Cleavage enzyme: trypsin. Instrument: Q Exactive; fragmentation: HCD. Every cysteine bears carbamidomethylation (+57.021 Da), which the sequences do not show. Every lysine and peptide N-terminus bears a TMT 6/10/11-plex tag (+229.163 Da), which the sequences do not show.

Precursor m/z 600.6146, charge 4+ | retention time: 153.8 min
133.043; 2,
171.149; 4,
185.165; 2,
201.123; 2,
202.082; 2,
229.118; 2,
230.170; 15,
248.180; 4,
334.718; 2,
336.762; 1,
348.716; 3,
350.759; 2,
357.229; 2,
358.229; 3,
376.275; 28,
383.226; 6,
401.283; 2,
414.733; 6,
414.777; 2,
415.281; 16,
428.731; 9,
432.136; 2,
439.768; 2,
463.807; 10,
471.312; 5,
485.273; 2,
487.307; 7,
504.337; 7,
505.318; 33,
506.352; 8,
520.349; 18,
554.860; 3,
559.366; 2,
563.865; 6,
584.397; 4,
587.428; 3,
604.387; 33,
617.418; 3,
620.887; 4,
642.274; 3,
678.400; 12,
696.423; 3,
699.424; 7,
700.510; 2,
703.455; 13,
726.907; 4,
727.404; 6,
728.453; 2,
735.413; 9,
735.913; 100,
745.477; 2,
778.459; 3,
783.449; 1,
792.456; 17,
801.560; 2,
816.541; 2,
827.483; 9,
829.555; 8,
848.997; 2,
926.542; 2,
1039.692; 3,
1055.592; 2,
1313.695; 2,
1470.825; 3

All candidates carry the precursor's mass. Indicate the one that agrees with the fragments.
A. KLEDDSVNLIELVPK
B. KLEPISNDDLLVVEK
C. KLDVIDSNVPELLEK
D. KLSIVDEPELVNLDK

Answer: B, KLEPISNDDLLVVEK. Counting the matched b and y ions gives 6 for A, 20 for B, 5 for C and 5 for D.

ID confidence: 0.99
Peak annotations:
201.123 → int(IS)
202.082 → int(SN)
229.118 → int(DL)
230.170 → intact tag
350.759 → b2++
376.275 → y1
415.281 → b3++
432.136 → int(SNDD)
463.807 → b4++
487.307 → y2-H2O
505.318 → y2
520.349 → b5++
554.860 → b6-H2O++
563.865 → b6++
587.428 → b1
604.387 → y3
620.887 → b7++
642.274 → int(PISNDD)
678.400 → b8++
700.510 → b2
703.455 → y4
726.907 → b9-H2O++
727.404 → b9-NH3++
735.913 → b9++
783.449 → b10-H2O++
792.456 → b10++
801.560 → a3
816.541 → y5
829.555 → b3
848.997 → b11++
1039.692 → b5
1470.825 → b9